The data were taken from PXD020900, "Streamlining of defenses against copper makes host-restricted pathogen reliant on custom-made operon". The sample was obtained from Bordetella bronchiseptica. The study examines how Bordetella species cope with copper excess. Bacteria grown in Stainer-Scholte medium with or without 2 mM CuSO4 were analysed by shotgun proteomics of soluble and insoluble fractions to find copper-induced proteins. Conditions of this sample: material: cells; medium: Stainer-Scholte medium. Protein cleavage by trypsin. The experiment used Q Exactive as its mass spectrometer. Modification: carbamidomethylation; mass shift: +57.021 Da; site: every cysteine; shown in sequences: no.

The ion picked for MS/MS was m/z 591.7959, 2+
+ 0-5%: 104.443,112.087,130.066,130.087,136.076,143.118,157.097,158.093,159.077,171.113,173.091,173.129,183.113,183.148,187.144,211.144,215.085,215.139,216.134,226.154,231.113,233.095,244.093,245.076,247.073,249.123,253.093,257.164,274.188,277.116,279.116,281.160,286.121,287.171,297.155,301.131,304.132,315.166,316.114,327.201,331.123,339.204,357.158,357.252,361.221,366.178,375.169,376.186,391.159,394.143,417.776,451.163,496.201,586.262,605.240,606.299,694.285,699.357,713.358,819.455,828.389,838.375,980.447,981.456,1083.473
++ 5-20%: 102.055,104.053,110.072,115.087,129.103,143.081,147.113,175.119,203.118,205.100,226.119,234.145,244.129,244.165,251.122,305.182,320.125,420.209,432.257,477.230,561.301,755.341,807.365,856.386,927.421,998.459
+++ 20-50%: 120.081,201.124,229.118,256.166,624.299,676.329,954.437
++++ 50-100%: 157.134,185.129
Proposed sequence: AIAATMFGDASK (99%)
Chemical formula: C51H83N13O17S | Calculated mass: 1181.5751 Da | Precursor mass error: +1.8 ppm | Backbone bonds with an ion: 10 of 11 | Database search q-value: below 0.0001 | From protein: General L-amino acid-binding periplasmic protein AapJ (aapJ_2, A0ABR4RI95) | Residues: 65-76 | Organism: Bordetella bronchiseptica | Neutral mass: 1181.577 Da
Interpreted peaks: 157.134: a2; 185.129: b2; 120.081: immonium F; 624.299: y6; 256.166: b3; 998.459: y10; 477.230: y5; 856.386: y8; 129.103: y1-H2O; 305.182: y3; 927.421: y9; 755.341: y7; 147.113: y1; 251.122: MF-CO internal; 104.053: immonium M; 244.129: AAT internal; 234.145: y2; 420.209: y4; 320.125: FGD internal; 226.119: AAT-H2O internal; 115.087: AA-CO internal; 205.100: TM-CO internal; 143.081: AA internal; 130.087: y1-NH3; 233.095: TM internal; 327.201: b4; 279.116: MF internal; 451.163: MFGD internal; 375.169: AATM internal; 216.134: y2-H2O; 981.456: y10-H2O M+1; 980.447: y10-H2O; 304.132: ATM internal; 173.091: AT internal; 215.085: TM-H2O internal; 838.375: y8-H2O; 286.121: ATM-H2O internal; 391.159: FGDA internal; 287.171: y3-H2O; 331.123: GDAS internal; 159.077: AS internal; 244.093: GDA internal